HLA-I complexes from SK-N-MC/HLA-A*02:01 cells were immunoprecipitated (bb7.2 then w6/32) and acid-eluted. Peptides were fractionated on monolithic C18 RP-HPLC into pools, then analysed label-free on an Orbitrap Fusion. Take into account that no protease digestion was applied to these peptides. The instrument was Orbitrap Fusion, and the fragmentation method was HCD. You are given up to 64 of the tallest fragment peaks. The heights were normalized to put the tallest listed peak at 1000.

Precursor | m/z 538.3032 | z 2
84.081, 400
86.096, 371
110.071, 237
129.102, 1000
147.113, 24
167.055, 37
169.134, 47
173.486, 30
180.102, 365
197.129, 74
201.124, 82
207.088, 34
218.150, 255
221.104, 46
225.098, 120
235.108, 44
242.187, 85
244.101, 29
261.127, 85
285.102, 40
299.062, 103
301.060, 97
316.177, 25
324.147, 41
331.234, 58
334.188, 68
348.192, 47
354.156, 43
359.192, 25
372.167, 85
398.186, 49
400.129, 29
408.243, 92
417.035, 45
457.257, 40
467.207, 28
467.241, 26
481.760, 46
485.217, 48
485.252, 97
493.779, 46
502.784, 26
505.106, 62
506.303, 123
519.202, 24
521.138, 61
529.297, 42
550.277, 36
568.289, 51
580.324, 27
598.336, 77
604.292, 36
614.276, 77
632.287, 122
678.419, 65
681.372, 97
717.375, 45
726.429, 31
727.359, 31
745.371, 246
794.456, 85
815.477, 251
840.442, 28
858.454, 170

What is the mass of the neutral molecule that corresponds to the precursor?
From (m/z − 1.00728) × 2 we get 1074.592 Da.

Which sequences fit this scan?
LM[Oxidation]HSFILKA
Match probability: 99%
Also possible: none

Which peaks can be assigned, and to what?
84.081 Imm-K-NH3, 86.096 Imm-L/I, 110.071 Imm-H, 197.129 b2-CH4SO, 201.124 y2-NH3, 218.150 y2, 261.127 b2, 331.234 y3, 334.188 b3-CH4SO, 348.192 int. SFI, 354.156 int. HSF-H2O, 372.167 int. HSF, 398.186 b3, 408.243 y7²⁺, 467.207 b4-H2O, 481.760 y8²⁺, 485.217 b4, 485.252 int. HSFI, 493.779 b8²⁺, 506.303 parent-CH4SO²⁺, 519.202 int. M[Oxidation]HSF, 529.297 parent-H2O²⁺, 568.289 b5-CH4SO, 604.292 a5, 614.276 b5-H2O, 632.287 b5, 678.419 y6, 681.372 b6-CH4SO, 717.375 a6, 727.359 b6-H2O, 745.371 b6, 794.456 b7-CH4SO, 815.477 y7, 840.442 b7-H2O, 858.454 b7

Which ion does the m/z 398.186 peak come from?
It is b3 at m/z 398.186: the first 3 residues (LMH), charge 1+.

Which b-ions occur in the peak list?
b2, b3, b4, b5, b6, b7 and b8.

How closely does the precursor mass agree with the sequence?
The error is +2.1 ppm relative to the theoretical m/z of 538.3021.